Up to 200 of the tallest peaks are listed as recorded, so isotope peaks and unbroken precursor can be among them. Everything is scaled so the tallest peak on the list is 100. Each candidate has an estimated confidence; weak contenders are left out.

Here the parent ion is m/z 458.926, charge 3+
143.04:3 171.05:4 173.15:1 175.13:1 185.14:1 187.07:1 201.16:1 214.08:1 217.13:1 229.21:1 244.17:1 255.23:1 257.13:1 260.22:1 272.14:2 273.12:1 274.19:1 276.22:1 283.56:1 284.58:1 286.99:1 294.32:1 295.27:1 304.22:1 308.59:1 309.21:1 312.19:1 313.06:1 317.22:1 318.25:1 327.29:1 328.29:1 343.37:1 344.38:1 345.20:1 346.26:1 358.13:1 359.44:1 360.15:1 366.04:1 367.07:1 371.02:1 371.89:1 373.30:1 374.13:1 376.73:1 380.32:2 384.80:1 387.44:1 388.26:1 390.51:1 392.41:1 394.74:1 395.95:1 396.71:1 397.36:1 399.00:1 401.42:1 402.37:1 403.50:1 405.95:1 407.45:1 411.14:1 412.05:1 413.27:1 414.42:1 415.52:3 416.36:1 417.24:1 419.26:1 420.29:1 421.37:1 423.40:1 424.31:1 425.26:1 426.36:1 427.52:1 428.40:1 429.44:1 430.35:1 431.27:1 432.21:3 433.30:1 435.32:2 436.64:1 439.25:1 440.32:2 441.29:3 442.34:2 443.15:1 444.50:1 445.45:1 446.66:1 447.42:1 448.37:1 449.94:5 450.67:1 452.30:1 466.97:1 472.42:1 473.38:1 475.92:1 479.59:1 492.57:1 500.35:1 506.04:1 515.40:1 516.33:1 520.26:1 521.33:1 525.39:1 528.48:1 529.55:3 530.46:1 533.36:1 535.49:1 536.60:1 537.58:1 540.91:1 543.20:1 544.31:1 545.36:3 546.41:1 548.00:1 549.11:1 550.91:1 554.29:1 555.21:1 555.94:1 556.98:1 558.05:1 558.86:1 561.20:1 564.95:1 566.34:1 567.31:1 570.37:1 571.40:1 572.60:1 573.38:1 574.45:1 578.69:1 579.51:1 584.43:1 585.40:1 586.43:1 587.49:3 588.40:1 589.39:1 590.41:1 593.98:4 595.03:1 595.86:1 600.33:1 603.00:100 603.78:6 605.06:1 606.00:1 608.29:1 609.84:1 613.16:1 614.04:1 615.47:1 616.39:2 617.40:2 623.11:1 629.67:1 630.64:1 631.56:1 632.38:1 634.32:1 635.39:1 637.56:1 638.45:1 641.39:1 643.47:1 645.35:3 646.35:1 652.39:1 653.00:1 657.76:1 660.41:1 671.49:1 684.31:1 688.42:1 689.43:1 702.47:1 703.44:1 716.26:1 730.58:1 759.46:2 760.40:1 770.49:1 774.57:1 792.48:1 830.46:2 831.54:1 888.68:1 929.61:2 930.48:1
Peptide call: AVFKPSEALDLGK
Estimated confidence: 0.99
Elemental formula: C63H103N15O19
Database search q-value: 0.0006
From protein: ABC transporter (SAMN02745229_03480, A0A1M6DA52)
Taxon: Butyrivibrio fibrisolvens
Neutral mass: 1373.756 Da
Order not shown by the fragments: A1-V2, K4-P5, S6-A8, D10-K13
Identified fragments: a2 (143.04); b2 (171.05); b5²⁺ (272.14); y4 (432.21); y4+i (433.30); y10²⁺ (529.55); y5 (545.36); y5+i (546.41); y11-H2O²⁺ (593.98); y11²⁺ (603.00)

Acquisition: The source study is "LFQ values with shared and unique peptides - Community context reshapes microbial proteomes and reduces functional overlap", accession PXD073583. Sample conditions: medium: YCFA medium. For digestion, trypsin was used. The spectra were recorded with CID fragmentation. Low-resolution MS/MS; allow 0.5 m/z on fragment masses.